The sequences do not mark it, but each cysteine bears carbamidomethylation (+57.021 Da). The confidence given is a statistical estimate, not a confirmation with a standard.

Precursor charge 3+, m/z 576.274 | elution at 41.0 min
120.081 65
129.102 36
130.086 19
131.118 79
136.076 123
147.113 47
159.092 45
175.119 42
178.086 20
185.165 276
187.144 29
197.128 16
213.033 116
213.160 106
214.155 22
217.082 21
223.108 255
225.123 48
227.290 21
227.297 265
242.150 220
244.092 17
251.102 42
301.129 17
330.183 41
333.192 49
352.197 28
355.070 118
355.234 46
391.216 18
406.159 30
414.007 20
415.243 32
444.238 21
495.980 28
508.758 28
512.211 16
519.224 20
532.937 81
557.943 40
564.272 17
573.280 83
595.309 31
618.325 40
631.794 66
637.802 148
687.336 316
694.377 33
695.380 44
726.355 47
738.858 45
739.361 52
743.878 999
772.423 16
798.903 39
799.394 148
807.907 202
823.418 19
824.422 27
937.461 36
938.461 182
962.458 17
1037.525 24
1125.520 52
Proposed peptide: SYTIHYSEQGVEWK
Assignment confidence: very likely, 95%
Mods: none; Elemental formula: C79H111N19O25; Theoretical neutral mass: 1725.7999 Da; Explained intensity: 17%; Backbone bonds with an ion: 7 of 13; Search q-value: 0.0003
Matched peaks: [(147.113, "y1"), (333.192, "y2"), (618.325, "y5"), (962.458, "y8"), (1125.520, "y9"), (631.794, "y10++"), (738.858, "y12++"), (251.102, "b2"), (129.102, "y1-H2O"), (130.086, "y1-NH3"), (223.108, "a2"), (136.076, "imm(Y)"), (159.092, "imm(W)"), (739.361, "y12++ M+1")]

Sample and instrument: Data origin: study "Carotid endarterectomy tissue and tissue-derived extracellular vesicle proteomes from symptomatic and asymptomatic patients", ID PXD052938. Origin (species): Homo sapiens. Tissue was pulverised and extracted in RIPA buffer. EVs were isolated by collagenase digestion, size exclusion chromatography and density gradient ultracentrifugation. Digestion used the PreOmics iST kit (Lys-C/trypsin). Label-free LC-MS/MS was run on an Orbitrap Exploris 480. Digestion of the proteins employed trypsin. How were the spectra acquired? On Orbitrap Exploris 480, using HCD.